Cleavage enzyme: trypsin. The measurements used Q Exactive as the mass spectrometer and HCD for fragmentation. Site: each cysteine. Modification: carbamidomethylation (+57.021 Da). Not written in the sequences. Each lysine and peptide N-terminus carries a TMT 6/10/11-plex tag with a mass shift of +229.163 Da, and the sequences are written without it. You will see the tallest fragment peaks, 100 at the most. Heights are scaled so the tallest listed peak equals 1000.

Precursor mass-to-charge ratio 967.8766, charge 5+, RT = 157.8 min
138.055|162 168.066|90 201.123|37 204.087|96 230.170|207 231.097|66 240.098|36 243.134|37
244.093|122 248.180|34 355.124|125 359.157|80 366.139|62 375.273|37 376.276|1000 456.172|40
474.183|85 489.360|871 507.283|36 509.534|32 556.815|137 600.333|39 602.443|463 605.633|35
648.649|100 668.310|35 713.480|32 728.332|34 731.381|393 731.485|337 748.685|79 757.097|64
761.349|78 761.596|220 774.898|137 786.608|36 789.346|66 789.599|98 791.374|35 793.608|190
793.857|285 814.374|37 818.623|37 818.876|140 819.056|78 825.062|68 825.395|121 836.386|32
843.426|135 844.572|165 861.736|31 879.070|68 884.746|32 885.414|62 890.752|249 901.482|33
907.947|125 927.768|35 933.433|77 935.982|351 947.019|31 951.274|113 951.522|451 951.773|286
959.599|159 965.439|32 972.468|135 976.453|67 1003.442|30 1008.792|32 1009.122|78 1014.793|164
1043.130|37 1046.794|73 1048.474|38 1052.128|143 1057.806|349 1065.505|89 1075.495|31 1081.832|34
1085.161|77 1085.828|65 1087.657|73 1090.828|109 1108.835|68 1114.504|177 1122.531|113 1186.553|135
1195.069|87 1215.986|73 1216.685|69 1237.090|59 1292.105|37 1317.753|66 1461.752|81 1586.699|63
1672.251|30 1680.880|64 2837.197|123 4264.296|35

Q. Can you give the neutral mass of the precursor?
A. 4834.347 Da. Working: subtract the proton mass 1.00728 from the m/z, then multiply by 5.

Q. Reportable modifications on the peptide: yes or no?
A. Yes: oxidation on M18.

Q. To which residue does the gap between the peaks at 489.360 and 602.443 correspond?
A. The residue mass of leucine or isoleucine (L/I) is 113.084, which matches the gap of 113.083.

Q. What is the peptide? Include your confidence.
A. QREEQLVSFDSHEEWNQM[Oxidation]QSQEDEVAITEQDLELIK, 99%

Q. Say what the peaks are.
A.
230.170	whole tag
231.097	int TE
243.134	int LE
244.093	int QD
359.157	int TEQ
376.276	y1
474.183	int TEQD
489.360	y2
507.283	b6++
556.815	b7++
600.333	b8++
602.443	y3
605.633	b13+++
648.649	b14+++
713.480	y4-H2O
731.381	b10++
731.485	y4
748.685	b16+++
774.898	b11++
791.374	b17+++
843.426	b12++
844.572	y5
907.947	b13++
959.599	y6
972.468	b14++
1065.505	b15++
1087.657	y7
1122.531	b16++
1186.553	b17++
1317.753	y9
1461.752	b10